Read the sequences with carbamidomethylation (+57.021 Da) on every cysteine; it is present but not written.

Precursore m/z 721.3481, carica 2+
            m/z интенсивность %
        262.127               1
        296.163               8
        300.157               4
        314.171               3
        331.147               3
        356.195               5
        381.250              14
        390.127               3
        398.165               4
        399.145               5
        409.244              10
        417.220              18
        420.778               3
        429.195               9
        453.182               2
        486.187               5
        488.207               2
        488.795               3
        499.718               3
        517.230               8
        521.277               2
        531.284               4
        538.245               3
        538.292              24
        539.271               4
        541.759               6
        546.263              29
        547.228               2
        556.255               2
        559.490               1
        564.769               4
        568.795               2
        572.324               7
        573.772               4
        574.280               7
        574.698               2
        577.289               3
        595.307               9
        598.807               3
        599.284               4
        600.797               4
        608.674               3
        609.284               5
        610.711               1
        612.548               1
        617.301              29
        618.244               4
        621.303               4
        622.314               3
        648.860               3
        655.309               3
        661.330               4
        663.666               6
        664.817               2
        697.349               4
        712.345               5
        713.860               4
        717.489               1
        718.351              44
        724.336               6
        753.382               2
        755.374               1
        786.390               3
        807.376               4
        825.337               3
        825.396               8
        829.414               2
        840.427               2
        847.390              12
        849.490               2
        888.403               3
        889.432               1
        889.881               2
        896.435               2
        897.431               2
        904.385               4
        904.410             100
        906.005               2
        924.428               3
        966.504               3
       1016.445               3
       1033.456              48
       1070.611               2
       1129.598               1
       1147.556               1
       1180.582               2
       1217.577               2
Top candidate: (pyro)-QLALEGETAEGGAGR (prob. 99%)
Error: -2.0 ppm; Bonds covered: 9 of 14; Observed mass: 1440.682 Da; Stretches of unproven order: Q1-L2, G11-R15
Ions assigned:
| m/z | ion |
|---|---|
| 417.220 | y5 |
| 546.263 | y6 |
| 617.301 | y7 |
| 718.351 | y8 |
| 847.390 | y9 |
| 904.410 | y10 |
| 1033.456 | y11 |
| 517.230 | y11++ |
| 573.772 | y12++ |
| 1217.577 | y13 |
| 296.163 | b3 |
| 409.244 | b4 |
| 538.292 | b5 |
| 595.307 | b6 |
| 825.396 | b8 |
| 896.435 | b9 |
| 599.284 | y7-H2O |
| 564.769 | y12-H2O++ |
| 381.250 | a4 |
| 712.345 | precursor-H2O++ |
| 300.157 | int LEG |
| 314.171 | int ALE |
| 429.195 | int LEGE |
| 897.431 | b9 M+1 |

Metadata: The material is from Caulobacter vibrioides NA1000. Recorded for this sample: strain: NA1000; medium: PYE. Enzyme used for proteolysis: trypsin. Which instrument? timsTOF Pro.